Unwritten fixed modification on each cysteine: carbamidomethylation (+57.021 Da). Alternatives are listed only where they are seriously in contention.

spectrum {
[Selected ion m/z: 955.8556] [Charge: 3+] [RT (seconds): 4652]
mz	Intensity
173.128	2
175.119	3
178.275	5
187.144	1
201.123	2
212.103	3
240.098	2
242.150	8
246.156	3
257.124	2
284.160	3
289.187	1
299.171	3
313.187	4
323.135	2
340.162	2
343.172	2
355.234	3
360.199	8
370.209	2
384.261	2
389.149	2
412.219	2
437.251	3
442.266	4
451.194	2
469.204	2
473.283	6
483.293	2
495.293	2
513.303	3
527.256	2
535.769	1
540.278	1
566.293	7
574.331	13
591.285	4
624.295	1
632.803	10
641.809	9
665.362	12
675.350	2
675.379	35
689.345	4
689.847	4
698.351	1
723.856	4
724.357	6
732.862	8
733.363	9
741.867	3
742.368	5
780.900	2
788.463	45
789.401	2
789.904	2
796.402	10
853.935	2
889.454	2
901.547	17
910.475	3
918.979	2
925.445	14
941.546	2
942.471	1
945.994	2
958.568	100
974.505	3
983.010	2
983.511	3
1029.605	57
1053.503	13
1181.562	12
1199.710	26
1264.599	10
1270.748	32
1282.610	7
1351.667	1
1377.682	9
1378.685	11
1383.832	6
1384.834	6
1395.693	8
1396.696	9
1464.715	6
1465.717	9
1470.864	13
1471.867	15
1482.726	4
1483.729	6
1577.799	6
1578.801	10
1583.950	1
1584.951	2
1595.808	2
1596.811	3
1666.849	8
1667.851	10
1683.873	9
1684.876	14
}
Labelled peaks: 175.119 is y1 +R, 246.156 is y2 +A, 360.199 is y3 +N, 473.283 is y4 +L, 574.331 is y5 +T, 675.379 is y6 +T, 788.463 is y7 +I, 901.547 is y8 +I, 958.568 is y9 +G, 1029.605 is y10 +A, 1199.710 is y11 +K[+42.0106], 1270.748 is y12 +A, 1383.832 is y13 +I, 1470.864 is y14 +S, 1583.950 is y15 +I, 437.251 is b4, 566.293 is b5 +E, 665.362 is b6 +V, 796.402 is b7 +M, 925.445 is b8 +E, 1053.503 is b9 +Q, 527.256 is b9(2+), 1181.562 is b10 +Q, 591.285 is b10(2+), 1282.610 is b11 +T, 641.809 is b11(2+), 1395.693 is b12 +I, 698.351 is b12(2+), 1482.726 is b13 +S, 741.867 is b13(2+), 1595.808 is b14 +I, 1666.849 is b15 +A, 918.979 is b16(2+) +K[+42.0106], 983.010 is b18(2+) +AG, 343.172 is y3-NH3, 941.546 is y9-NH3, 1264.599 is b11-H2O, 632.803 is b11-H2O(2+), 1377.682 is b12-H2O, 689.345 is b12-H2O(2+), 1464.715 is b13-H2O, 732.862 is b13-H2O(2+), 1577.799 is b14-H2O, 789.401 is b14-H2O(2+), 910.475 is b16-NH3(2+), 945.994 is b17-NH3(2+), 974.505 is b18-NH3(2+), 173.128 is internal IS-CO, 201.123 is internal IS, 242.150 is internal AK[+42.0106], 257.124 is internal QQ, 299.171 is internal K[+42.0106]AG, 313.187 is internal AK[+42.0106]A, 355.234 is internal IAK[+42.0106], 370.209 is internal AK[+42.0106]AG, 389.149 is internal MEQ, 442.266 is internal SIAK[+42.0106], 689.847 is b12-H2O(2+) isotope, 733.363 is b13-H2O(2+) isotope, 742.368 is b13(2+) isotope, 789.904 is b14-H2O(2+) isotope, 983.511 is b18(2+) isotope, 1378.685 is b12-H2O isotope, 1384.834 is y13 isotope, 1396.696 is b12 isotope, 1465.717 is b13-H2O isotope, 1471.867 is y14 isotope, 1483.729 is b13 isotope, 1578.801 is b14-H2O isotope, 1584.951 is y15 isotope, 1596.811 is b14 isotope, 1667.851 is b15 isotope
First choice: SVLHEVMEQQTISIAK[+42.0106]AGIITTLNAR
Certainty: fairly confident, 90%
Lower-ranked matches: none
Error: +0.7 ppm; Bonds covered: 22 of 25; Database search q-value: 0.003; Precursor neutral mass: 2864.545 Da

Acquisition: Species sampled: Saccharomyces cerevisiae. Proteins were cut into peptides with trypsin. The spectra were recorded on Orbitrap Fusion Lumos.